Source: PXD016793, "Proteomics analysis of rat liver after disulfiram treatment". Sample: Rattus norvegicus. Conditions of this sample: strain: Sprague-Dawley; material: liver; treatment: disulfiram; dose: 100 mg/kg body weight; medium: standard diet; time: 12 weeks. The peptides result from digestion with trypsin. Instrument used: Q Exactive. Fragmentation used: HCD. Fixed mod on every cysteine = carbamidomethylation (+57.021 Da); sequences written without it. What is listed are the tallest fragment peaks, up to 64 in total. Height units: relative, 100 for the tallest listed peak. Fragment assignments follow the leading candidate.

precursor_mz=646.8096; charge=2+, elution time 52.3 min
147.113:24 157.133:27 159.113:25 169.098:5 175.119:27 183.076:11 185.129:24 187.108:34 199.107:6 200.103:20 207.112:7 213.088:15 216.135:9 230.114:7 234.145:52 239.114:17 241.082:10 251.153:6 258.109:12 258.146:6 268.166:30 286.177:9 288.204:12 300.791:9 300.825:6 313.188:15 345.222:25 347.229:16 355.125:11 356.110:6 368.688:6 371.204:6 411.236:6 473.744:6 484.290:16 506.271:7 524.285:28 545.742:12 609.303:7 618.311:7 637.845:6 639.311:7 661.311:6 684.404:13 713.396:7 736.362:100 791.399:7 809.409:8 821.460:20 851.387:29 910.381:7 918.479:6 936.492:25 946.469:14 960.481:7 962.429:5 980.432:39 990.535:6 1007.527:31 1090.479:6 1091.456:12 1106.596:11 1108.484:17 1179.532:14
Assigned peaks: none
Ranking: no confident match
Measured neutral mass: 1291.605 Da